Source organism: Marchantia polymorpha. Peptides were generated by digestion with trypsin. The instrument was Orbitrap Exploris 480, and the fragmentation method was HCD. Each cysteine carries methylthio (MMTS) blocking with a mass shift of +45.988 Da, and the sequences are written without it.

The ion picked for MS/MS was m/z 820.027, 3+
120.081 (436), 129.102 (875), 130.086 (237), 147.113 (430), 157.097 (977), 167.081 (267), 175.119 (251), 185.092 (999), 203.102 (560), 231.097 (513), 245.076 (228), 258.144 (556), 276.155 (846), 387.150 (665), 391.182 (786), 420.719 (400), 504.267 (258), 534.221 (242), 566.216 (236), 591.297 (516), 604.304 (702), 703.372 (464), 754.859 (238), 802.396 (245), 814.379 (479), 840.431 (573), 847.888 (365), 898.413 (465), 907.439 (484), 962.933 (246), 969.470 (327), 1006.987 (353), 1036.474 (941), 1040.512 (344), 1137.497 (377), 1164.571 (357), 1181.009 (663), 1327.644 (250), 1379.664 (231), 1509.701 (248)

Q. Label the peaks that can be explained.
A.
- y1 +K, 147.113
- y2 +E, 276.155
- y3 +D, 391.182
- y4 +I, 504.267
- y5 +S, 591.297
- y8 +STQ, 907.439
- y9 +E, 1036.474
- y10 +K, 1164.571
- y12 +SQ, 1379.664
- y13++ +E, 754.859
- y15++ +AD, 847.888
- y16++ +T, 898.413
- y17++ +E, 962.933
- y20++ +SDF, 1137.497
- y21++ +S, 1181.009
- b2 +PS, 185.092
- b4 +SD, 387.150
- b5 +F, 534.221
- y1-H2O, 129.102
- y1-NH3, 130.086
- y2-H2O, 258.144
- y7-H2O, 802.396
- b2-H2O, 167.081
- a2, 157.097
- internal ET-CO, 203.102
- internal ET, 231.097
- internal DE, 245.076
- imm F, 120.081

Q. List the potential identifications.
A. PSSDFETADESQKESTQSIDEK 99%

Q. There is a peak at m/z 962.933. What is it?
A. m/z 962.933 is due to y17++, that is, the last 17 residues (ETADESQKESTQSIDEK), charge 2+.